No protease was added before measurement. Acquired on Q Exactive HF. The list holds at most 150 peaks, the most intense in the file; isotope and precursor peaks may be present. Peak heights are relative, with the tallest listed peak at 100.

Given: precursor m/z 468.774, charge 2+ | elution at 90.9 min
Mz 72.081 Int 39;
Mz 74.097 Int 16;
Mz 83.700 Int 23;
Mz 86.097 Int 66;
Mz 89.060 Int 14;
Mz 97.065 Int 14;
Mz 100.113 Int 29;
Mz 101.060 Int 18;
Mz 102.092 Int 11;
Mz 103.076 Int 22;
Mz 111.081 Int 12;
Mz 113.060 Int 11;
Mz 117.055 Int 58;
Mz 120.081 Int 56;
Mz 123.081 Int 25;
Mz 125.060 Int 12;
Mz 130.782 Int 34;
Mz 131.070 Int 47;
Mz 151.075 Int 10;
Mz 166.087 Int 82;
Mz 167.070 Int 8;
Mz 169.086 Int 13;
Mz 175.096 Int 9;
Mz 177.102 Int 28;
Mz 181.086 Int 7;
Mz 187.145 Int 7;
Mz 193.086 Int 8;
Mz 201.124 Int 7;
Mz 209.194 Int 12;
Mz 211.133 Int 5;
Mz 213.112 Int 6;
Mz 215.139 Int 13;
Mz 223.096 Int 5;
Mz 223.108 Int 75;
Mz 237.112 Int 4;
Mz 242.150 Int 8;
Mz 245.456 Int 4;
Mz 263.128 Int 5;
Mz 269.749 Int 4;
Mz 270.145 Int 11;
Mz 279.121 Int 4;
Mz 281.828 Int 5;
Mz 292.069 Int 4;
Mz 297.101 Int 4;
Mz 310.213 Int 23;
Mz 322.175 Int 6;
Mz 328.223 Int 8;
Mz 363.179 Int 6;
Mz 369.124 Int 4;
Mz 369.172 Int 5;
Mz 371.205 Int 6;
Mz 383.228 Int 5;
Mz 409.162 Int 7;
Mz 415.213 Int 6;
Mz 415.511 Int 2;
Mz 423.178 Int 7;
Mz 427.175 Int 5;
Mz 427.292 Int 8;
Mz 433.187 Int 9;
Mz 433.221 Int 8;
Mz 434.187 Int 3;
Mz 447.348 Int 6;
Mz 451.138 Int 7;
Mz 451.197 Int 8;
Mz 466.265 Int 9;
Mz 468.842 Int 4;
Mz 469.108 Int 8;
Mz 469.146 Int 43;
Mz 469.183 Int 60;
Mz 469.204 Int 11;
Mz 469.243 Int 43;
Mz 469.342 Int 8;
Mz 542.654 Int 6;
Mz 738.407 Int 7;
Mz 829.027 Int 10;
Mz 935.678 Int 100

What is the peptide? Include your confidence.
LTIVSTVGF, probability 99%

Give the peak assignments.
166.09: y1
223.11: y2
322.18: y3
215.14: b2
328.22: b3
427.29: b4
310.21: b3-H2O
187.15: a2
72.08: V immonium
86.10: L/I immonium
120.08: F immonium

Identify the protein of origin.
Septin-6 (SEPTIN6, Q14141), residues 97 to 105.

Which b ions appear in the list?
b2, b3 and b4.